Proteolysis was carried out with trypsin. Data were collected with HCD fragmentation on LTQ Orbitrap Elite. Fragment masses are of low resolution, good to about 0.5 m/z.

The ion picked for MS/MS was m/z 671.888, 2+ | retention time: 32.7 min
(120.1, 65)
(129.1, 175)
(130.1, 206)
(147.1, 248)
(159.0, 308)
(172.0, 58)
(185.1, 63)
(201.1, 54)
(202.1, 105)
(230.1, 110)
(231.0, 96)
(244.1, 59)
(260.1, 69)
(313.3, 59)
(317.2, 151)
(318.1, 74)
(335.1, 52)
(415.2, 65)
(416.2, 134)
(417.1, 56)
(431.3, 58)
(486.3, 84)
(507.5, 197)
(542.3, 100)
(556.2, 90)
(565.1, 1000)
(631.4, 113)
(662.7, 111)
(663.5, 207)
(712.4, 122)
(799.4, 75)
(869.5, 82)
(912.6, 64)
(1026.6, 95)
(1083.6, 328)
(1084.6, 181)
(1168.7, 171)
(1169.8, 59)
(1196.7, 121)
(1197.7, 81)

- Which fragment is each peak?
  [(129.1, "y1-H2O"), (130.1, "y1-NH3"), (147.1, "y1"), (260.1, "y2"), (317.2, "y3"), (431.3, "y4"), (486.3, "b4"), (507.5, "y9^2"), (542.3, "b10^2"), (565.1, "y10^2"), (631.4, "y6"), (662.7, "precursor-H2O^2"), (712.4, "b6"), (799.4, "b7"), (912.6, "b8"), (1026.6, "b9"), (1083.6, "b10"), (1084.6, "b10 isotope"), (1168.7, "a11"), (1196.7, "b11"), (1197.7, "b11 isotope")]

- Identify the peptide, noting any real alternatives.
  VDDRLISINGIK
Confidence: 99%
Close rivals: -

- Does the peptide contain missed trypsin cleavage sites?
  Missed cleavages: 1; C-terminal to R4.

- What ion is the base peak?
  The m/z 565.1 peak is y10^2, meaning the last 10 residues (DRLISINGIK), charge 2+.

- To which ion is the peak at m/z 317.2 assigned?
  The peak at m/z 317.2 is assigned to y3, which represents the last 3 residues (GIK), charge 1+.